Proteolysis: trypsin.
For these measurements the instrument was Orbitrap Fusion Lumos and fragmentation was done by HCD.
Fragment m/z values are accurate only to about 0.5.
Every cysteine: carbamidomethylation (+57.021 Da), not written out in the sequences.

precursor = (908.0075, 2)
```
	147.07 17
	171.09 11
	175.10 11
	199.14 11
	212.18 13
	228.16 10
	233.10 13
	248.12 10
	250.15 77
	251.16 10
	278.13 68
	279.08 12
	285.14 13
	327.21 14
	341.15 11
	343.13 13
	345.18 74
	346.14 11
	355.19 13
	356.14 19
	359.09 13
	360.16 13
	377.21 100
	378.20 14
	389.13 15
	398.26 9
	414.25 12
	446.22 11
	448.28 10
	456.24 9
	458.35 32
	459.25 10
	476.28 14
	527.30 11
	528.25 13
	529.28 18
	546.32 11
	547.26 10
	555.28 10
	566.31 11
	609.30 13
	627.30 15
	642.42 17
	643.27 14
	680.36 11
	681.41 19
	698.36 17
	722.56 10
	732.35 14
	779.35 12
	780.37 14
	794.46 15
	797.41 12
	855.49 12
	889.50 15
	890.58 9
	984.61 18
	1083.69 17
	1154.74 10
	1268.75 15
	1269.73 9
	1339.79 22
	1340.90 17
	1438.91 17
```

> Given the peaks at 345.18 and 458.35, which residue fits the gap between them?
The interval measures 113.17 and matches leucine or isoleucine (L/I), residue mass 113.08.

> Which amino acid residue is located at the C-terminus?
Lysine [K].

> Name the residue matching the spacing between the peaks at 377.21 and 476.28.
It works out to 99.07, which fits valine (V) (residue mass 99.07).

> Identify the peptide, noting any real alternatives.
NYVVANAVENVLALPTK (confidence 0.99)

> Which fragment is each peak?
147.07 y1
248.12 y2
250.15 a2
278.13 b2
327.21 y3-18
345.18 y3
360.16 b3-17
377.21 b3
378.20 b3 13C
448.28 a4
458.35 y4
476.28 b4
529.28 b5-18 or y5
642.42 y6
732.35 b7
855.49 y8
984.61 y9
1083.69 y10
1154.74 y11
1268.75 y12
1269.73 y12 13C
1339.79 y13
1340.90 y13 13C
1438.91 y14

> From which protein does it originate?
Enkurin domain-containing protein (Tb11.02.2490, Q385T0), residues 136 to 152.

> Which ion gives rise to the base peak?
m/z 377.21 is b3: the first 3 residues (NYV), charge 1+.

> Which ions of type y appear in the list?
y1, y2, y3, y4, y6, y8, y9, y10, y11, y12, y13 and y14.

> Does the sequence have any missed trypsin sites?
None.